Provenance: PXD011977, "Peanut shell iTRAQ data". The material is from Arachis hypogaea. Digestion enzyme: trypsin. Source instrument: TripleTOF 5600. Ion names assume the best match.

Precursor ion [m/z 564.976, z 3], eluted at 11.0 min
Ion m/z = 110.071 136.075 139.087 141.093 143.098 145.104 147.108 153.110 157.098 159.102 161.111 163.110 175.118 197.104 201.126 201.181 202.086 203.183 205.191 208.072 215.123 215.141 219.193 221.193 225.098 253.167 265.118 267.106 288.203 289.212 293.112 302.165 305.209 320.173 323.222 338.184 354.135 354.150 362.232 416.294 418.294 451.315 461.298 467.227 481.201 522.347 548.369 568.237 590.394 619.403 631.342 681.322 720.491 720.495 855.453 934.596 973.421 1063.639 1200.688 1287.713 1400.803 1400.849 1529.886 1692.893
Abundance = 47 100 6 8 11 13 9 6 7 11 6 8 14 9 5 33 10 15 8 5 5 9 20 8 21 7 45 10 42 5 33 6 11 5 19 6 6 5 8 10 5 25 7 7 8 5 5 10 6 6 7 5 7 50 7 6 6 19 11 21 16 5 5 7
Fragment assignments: imm(Y) = 136.075; y3 = 720.495; imm(H) = 110.071; a2 = 265.118; b2 = 293.112; y1 = 451.315; y8 = 1287.713; int SH = 225.098; y6 = 1063.639; y9 = 1400.803; intact tag = 305.209; y7 = 1200.688; int HE = 267.106; int SH-CO = 197.104; int HEVD = 481.201; b8 = 973.421; y2-NH3 = 590.394; y5 = 934.596
Suggested sequence: YELSHEVDLRK[+304.2054] - 0.99
Mods: an iTRAQ 8-plex tag on K11
Calculated mass: 1691.9149 Da
Share of listed intensity explained: 51%
Backbone bonds with an ion: 7 of 10
Protein match: Lectin (Ahy_B09g098987, A0A444XSL0)
Residues: 213-223
Measured neutral mass: 1691.906 Da
Order taken from the database: Y1-E2, V7-D8, L9-R10